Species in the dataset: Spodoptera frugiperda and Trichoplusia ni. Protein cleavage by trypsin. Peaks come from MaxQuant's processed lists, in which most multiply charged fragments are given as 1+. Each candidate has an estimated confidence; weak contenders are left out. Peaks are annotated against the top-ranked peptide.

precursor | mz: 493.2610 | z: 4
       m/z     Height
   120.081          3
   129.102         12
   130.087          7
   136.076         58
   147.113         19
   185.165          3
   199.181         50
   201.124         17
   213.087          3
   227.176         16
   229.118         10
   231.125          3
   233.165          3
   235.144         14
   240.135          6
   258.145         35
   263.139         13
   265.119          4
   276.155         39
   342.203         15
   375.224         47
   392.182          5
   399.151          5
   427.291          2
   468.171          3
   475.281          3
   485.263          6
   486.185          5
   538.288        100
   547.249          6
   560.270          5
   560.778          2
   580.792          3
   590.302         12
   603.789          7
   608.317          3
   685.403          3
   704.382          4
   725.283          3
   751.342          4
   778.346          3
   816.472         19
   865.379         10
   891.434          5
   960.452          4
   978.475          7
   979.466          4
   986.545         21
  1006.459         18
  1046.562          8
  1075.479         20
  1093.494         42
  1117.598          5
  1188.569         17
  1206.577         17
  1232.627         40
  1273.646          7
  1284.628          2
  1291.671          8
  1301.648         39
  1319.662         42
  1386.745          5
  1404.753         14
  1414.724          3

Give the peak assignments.
129.102 [y1-H2O], 130.087 [y1-NH3], 136.076 [immonium Y], 147.113 [y1], 199.181 [a2], 201.124 [int. SL], 213.087 [int. PD], 227.176 [b2], 229.118 [int. ID], 235.144 [int. YV-CO], 258.145 [y2-H2O], 263.139 [int. YV], 276.155 [y2], 342.203 [b3], 375.224 [y3], 392.182 [int. YVE], 399.151 [int. PDAD], 486.185 [int. PDADS], 538.288 [y4], 560.270 [y10-NH3^2], 816.472 [b7-H2O], 1046.562 [b9], 1117.598 [b10], 1232.627 [b11], 1291.671 [a12], 1301.648 [b12-H2O], 1319.662 [b12], 1414.724 [b13-H2O]

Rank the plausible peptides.
IIDINKHPDADSLYVEK
How sure: secure